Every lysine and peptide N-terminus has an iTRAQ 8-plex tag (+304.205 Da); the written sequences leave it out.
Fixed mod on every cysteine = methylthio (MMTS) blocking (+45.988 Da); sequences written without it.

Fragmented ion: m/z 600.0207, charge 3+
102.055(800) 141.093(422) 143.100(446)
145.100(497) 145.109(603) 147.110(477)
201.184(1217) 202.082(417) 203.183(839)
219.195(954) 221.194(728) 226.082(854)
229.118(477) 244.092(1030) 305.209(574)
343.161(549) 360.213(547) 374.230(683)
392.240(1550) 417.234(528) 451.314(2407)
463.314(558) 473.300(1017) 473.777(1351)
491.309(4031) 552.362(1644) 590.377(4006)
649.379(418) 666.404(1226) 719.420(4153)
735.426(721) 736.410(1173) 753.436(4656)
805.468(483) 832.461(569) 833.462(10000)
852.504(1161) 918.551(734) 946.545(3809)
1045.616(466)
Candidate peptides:
1) SVVENLVSNTK (99%)
Mods: only the fixed ones; Precursor error: -3.0 ppm; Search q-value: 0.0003; Observed mass: 1797.040 Da; Order not shown by the fragments: none
Marked peaks:
102.055(800) [imm. E] 141.093(422) [unknown] 143.100(446) [unknown]
145.100(497) [unknown] 145.109(603) [unknown] 147.110(477) [unknown]
201.184(1217) [unknown] 202.082(417) [int. SN] 203.183(839) [unknown]
219.195(954) [unknown] 221.194(728) [unknown] 226.082(854) [int. EN-H2O]
229.118(477) [int. VE] 244.092(1030) [int. EN] 305.209(574) [whole tag]
343.161(549) [int. VEN] 360.213(547) [unknown] 374.230(683) [unknown]
392.240(1550) [b1] 417.234(528) [unknown] 451.314(2407) [y1]
463.314(558) [a2] 473.300(1017) [b2-H2O] 473.777(1351) [unknown]
491.309(4031) [b2] 552.362(1644) [y2] 590.377(4006) [b3]
649.379(418) [y3-NH3] 666.404(1226) [y3] 719.420(4153) [b4]
735.426(721) [y4-H2O] 736.410(1173) [y4-NH3] 753.436(4656) [y4]
805.468(483) [a5] 832.461(569) [unknown] 833.462(10000) [b5]
852.504(1161) [y5] 918.551(734) [a6] 946.545(3809) [b6]
1045.616(466) [b7]

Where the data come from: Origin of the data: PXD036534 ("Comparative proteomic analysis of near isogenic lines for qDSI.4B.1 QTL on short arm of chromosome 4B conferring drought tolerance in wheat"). Sample organism: Triticum aestivum. Near-isogenic wheat lines differing at the drought tolerance QTL qDSI.4B.1 on chromosome 4BS (tolerant versus susceptible isolines) were grown under well-watered or drought stress conditions, and flag leaves were sampled 7 days after anthesis. Leaf proteomes were compared by iTRAQ 8-plex labelling to find proteins behind the tolerance, with three biological replicates. Sample details: strain: near-isogenic line pair qDSI.4B.1-8; material: flag leaf; time: 7 days after anthesis; fraction: 8. Protein digestion was performed with trypsin. Spectra from Q Exactive HF.